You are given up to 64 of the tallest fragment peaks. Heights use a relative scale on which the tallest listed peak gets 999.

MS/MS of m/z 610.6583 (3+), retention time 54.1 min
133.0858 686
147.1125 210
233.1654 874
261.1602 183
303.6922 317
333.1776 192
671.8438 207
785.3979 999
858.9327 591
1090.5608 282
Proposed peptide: LFNLLRPDYAFFGEK (90%)
Mods: none
Formula: C89H128N20O22
Error: +1.0 ppm
Backbone bonds with an ion: 5 of 14
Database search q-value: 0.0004
From protein: Pantothenate synthetase (panC, A0A9R0P708)
Protein positions: 146-160
Taxon: Amycolatopsis mediterranei
Observed mass: 1828.953 Da
Residues whose order the peaks leave open: N3-L4, L5-F12, G13-E14
Ion assignments: 147.1125 (y1), 233.1654 (a2), 261.1602 (b2), 333.1776 (y3), 671.8438 (y11++), 785.3979 (y13++), 858.9327 (y14++)

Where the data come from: The sample was taken from Amycolatopsis mediterranei S699. Experimental condition: material: cells. Digestion of the proteins employed trypsin. Data were collected on Q Exactive.